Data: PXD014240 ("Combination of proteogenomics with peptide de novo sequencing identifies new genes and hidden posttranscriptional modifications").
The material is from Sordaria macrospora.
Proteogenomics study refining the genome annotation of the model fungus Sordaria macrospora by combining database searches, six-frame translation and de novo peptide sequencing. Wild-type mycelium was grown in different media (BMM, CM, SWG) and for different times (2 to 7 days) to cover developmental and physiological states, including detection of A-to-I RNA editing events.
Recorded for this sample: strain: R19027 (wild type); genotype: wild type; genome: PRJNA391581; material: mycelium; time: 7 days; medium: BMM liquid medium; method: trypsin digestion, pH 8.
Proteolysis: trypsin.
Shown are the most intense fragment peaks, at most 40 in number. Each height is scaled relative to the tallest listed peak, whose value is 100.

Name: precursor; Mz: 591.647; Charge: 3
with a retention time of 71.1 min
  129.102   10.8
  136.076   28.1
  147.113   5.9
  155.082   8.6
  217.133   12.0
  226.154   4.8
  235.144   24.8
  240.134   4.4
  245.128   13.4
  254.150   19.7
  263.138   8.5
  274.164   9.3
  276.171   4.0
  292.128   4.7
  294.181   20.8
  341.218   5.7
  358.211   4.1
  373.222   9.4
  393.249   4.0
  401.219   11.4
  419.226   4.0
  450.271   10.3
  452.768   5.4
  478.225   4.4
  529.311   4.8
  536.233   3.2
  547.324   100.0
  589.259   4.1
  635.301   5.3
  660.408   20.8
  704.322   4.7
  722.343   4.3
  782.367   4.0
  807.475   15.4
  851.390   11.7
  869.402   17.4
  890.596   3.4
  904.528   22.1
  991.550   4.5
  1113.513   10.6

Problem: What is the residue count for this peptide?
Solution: Peptide length = 15 residues.

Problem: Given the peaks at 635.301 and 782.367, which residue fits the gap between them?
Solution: Spacing 147.066 -> phenylalanine (F), residue mass 147.068.

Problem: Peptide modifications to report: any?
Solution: No, nothing to report.

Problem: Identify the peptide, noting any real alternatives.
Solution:
* VYEKDFSPFLPGVFK [99%]

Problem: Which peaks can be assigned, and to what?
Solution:
y1-H2O 129.102
imm(Y) 136.076
y1 147.113
int. PG 155.082
a2 235.144
b2-H2O 245.128
int. PGV 254.150
b2 263.138
y5^2+ 274.164
y2-H2O 276.171
y2 294.181
int. PFL 358.211
y3 393.249
int. PGVF 401.219
y4 450.271
y8^2+ 452.768
int. KDFS 478.225
int. YEKD 536.233
y5 547.324
b5 635.301
y6 660.408
b6 782.367
y7 807.475
b7-H2O 851.390
b7 869.402
y8 904.528
y9 991.550
b9 1113.513

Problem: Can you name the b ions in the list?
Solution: b2, b5, b6, b7 and b9.